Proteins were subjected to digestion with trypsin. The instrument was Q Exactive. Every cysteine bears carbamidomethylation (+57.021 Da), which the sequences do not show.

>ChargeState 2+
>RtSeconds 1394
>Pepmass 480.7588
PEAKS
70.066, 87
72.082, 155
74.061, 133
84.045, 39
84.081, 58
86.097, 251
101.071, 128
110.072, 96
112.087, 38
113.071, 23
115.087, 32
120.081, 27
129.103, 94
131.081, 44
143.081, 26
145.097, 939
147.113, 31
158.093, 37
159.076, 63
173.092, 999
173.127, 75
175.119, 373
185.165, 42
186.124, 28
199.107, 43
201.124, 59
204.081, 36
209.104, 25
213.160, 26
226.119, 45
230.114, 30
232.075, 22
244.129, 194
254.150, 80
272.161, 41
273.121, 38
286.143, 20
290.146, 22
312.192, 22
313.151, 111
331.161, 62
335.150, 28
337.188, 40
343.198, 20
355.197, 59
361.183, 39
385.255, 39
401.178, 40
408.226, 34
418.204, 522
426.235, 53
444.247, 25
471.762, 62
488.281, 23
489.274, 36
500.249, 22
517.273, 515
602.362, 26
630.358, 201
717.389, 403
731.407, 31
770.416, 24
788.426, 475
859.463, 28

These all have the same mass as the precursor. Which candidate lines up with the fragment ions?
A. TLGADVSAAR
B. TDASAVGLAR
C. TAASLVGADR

C (TAASLVGADR). Matched b and y ions stand at 4 for A, 2 for B and 13 for C.

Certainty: almost certain
Peak assignments: 173.092 b2+, 145.097 a2+, 418.204 y4+, 517.273 y5+, 788.426 y8+, 717.389 y7+, 175.119 y1+, 86.097 immonium L/I, 630.358 y6+, 244.129 b3+, 72.082 immonium V, 74.061 a1+, 313.151 b4-H2O+, 254.150 int ASL-H2O, 173.127 int SL-CO, 159.076 int AS, 331.161 b4+, 201.124 int SL, 426.235 b5-H2O+, 226.119 b3-H2O+, 131.081 int AS-CO, 185.165 int LV-CO, 272.161 int ASL, 401.178 y4-NH3+, 361.183 y3+, 273.121 y2-NH3+, 112.087 immonium R-NH3, 158.093 y1-NH3+, 115.087 int AA-CO, 230.114 int AAS, 859.463 y9+, 213.160 int LV, 143.081 int AA, 444.247 b5+, 770.416 y8-H2O+, 500.249 y5-NH3+, 290.146 y2+, 343.198 int AASL